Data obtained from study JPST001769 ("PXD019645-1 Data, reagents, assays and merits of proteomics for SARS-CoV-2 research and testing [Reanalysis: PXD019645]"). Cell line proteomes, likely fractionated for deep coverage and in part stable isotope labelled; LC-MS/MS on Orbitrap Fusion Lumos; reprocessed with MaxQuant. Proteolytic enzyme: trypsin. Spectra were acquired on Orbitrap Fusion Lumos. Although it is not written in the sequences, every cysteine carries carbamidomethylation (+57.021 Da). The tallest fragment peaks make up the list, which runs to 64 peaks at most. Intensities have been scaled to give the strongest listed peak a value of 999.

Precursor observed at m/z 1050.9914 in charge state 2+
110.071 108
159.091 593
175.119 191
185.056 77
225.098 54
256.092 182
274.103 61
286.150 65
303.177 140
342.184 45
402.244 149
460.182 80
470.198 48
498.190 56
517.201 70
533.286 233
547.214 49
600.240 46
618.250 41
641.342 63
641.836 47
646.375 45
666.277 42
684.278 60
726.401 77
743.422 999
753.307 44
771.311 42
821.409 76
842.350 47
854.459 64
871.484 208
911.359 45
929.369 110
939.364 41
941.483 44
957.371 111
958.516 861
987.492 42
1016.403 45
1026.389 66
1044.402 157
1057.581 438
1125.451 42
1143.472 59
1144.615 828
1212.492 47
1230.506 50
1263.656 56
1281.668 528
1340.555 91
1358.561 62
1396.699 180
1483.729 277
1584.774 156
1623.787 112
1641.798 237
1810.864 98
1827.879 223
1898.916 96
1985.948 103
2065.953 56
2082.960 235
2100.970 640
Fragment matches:
175.119  y1
303.177  y2
402.244  y3
533.286  y4
646.375  y5
743.422  y6
871.484  y7
958.516  y8
1057.581  y9
1144.615  y10
1281.668  y11
641.342  y11²⁺
1396.699  y12
1483.729  y13
1584.774  y14
1641.798  y15
821.409  y15²⁺
1827.879  y16
1898.916  y17
1985.948  y18
274.103  b3
460.182  b4
517.201  b5
618.250  b6
957.371  b9
1044.402  b10
1143.472  b11
1230.506  b12
1358.561  b13
286.150  y2-NH3
726.401  y6-NH3
854.459  y7-NH3
941.483  y8-NH3
1263.656  y11-H2O
1623.787  y15-H2O
1810.864  y16-NH3
185.056  b2-H2O
256.092  b3-H2O
600.240  b6-H2O
939.364  b9-H2O
1026.389  b10-H2O
1125.451  b11-H2O
1212.492  b12-H2O
1340.555  b13-H2O
929.369  a9
1016.403  a10
2100.970  prec
225.098  HS internal
342.184  PIM internal
110.071  immonium H
159.091  immonium W
Peptide: DSAWGTSDHSVSQPIMVQR
Conf.: firm, 99%
Mods: none; Molecular formula: C88H137N27O31S; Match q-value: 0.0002; Observed mass: 2099.968 Da